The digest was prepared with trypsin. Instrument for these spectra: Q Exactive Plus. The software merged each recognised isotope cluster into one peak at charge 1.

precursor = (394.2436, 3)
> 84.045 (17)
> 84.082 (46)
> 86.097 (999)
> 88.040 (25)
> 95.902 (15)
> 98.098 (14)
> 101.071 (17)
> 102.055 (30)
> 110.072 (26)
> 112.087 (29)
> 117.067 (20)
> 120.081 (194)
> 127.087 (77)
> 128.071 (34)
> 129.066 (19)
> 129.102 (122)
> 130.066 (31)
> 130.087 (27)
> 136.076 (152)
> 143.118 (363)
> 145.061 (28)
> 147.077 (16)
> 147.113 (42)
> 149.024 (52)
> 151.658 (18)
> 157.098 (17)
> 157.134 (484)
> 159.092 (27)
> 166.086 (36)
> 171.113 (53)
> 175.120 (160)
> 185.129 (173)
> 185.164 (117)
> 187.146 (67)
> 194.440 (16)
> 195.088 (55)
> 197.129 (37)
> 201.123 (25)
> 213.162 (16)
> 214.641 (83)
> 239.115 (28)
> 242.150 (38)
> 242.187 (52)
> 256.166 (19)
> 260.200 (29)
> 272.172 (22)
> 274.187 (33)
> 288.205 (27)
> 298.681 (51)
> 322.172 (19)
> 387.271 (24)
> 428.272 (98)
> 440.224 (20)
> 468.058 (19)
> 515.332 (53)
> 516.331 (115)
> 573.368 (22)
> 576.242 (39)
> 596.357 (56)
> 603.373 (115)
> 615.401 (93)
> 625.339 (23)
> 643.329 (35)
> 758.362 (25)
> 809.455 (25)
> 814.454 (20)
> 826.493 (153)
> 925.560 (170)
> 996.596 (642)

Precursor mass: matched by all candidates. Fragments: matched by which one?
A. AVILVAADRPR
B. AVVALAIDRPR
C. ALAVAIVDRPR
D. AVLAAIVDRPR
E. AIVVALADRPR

Candidate C: ALAVAIVDRPR. Number of matched b and y ions: 5 for A, 5 for B, 9 for C, 6 for D and 6 for E.

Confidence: almost certain
Peak annotations:
imm. L/I 86.097
imm. D 88.040
imm. R-NH3 112.087
internal AV-CO 143.118
a2 157.134
internal AV 171.113
y1 175.120
b2 185.129
internal IV-CO 185.164
internal IV 213.162
y3++ 214.641
internal AVA 242.150
b3 256.166
y2 272.172
y3 428.272
y5-NH3 625.339
y7 826.493
y8 925.560
y9 996.596